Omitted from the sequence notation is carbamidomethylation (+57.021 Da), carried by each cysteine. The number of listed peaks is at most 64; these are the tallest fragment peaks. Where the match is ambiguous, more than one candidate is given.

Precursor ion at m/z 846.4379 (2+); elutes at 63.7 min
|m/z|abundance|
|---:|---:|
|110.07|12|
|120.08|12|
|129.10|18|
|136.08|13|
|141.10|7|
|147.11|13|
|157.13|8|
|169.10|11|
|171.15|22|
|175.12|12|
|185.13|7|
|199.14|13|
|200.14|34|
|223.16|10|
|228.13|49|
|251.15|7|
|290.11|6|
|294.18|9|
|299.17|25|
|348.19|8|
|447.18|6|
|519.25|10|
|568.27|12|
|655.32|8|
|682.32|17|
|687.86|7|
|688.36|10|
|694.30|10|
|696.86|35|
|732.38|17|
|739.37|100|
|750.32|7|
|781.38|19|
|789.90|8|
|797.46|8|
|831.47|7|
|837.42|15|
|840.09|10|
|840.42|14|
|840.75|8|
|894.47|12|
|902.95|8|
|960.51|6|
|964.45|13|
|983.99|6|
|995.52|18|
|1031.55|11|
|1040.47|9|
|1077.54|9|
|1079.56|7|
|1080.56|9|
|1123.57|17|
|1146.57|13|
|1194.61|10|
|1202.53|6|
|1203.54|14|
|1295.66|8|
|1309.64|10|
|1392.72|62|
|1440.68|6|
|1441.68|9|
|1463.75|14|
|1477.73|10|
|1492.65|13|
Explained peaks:
175.12,y1
831.47,y7
960.51,y8
1031.55,y9
1146.57,y10
1309.64,y11
655.32,y11^2+
1477.73,y13
739.37,y13^2+
789.90,y14^2+
781.38,y14-NH3^2+
294.18,b3-H2O
837.42,precursor-H2O^2+
136.08,immonium Y
Ranking:
1. LTPAYDAETQAEVKR (confidence 98%)
PTMs: none; Formula: C73H118N20O26; Error: +5.1 ppm; Intensity explained: 26%; Cleavages seen: 8 of 14; Neutral mass: 1690.861 Da; Termini: one end was not made by the enzyme
Apparently also in the isolation window: NIAPTAQTIVYGSEAR (2+), giving b2 228.13, b3 299.17, y5 519.25, y6 682.32, y8 894.47, y9 995.52, y10 1123.57, y11 1194.61, y12 1295.66, y13 1392.72, y14 1463.75

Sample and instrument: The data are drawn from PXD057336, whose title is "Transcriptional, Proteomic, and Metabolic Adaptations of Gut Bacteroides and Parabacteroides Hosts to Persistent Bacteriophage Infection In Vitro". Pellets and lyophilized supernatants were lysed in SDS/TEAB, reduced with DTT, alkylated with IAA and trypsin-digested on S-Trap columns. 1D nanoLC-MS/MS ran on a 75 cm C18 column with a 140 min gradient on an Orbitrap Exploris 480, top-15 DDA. Digestion: trypsin. Spectra were recorded on Orbitrap Exploris 480 using HCD fragmentation.